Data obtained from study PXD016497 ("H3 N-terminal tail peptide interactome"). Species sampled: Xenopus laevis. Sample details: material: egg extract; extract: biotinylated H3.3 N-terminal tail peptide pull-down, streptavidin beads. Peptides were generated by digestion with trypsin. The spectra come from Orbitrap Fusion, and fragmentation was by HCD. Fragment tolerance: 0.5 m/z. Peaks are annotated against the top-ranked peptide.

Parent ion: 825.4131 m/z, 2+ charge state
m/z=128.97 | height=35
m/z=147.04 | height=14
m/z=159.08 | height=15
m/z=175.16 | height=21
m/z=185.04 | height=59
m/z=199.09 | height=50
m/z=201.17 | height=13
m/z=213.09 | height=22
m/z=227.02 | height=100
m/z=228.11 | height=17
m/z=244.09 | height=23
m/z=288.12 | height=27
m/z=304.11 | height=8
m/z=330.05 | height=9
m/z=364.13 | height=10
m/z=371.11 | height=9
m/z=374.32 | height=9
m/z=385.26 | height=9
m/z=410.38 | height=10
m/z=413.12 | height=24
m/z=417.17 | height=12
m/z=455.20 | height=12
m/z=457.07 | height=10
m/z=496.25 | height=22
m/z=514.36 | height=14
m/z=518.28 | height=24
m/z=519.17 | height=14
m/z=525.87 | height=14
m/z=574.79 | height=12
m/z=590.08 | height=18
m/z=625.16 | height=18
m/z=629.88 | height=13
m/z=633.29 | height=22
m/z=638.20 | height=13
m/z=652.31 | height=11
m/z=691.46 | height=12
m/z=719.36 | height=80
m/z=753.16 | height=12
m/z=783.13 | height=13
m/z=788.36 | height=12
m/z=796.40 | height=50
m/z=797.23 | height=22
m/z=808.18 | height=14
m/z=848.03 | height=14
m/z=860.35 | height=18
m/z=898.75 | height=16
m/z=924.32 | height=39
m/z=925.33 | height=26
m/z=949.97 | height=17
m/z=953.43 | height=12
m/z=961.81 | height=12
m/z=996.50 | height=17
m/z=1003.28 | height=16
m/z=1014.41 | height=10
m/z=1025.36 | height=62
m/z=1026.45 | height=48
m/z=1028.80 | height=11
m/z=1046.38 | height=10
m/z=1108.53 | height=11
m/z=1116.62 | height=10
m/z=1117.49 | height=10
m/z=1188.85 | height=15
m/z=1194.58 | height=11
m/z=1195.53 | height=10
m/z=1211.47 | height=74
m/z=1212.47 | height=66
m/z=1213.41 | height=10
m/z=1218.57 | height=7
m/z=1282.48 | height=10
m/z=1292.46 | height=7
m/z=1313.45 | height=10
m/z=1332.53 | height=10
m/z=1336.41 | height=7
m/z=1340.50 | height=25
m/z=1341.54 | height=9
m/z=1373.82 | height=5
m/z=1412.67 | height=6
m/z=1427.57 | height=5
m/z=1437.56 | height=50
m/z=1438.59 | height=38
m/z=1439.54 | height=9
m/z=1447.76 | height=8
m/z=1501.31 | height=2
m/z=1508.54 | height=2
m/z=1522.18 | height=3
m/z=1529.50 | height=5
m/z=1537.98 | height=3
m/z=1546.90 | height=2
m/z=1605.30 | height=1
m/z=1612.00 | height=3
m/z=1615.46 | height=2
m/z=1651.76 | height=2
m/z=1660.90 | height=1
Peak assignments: 175.16 is y1 +R | 288.12 is y2 +I | 417.17 is y3 +E | 518.28 is y4 +T | 633.29 is y5 +D | 796.40 is y6 +Y | 924.32 is y7 +Q | 1025.36 is y8 +T | 1211.47 is y9 +W | 1340.50 is y10 +E | 1437.56 is y11 +P | 719.36 is y11++ | 213.09 is b2 +IV | 625.16 is b5 +PEW | 185.04 is a2 | 1447.76 is a12 | 159.08 is W immonium | 797.23 is y6 M+1 | 925.33 is y7 M+1 | 1026.45 is y8 M+1 | 1212.47 is y9 M+1 | 1341.54 is y10 M+1 | 1438.59 is y11 M+1
Suggested sequence: IVPEWTQYDTEIR
Estimated confidence: 99%
Mods: none
Chemical formula: C75H112N18O24
Matched intensity: 48%
Bond coverage: 11 of 12
Protein match: UDP-glucose ceramide glucosyltransferase-like 1 (uggt2.L, A0A1L8HH73)
Location: 1480-1492
Neutral mass: 1648.812 Da
Order not shown by the fragments: I1-V2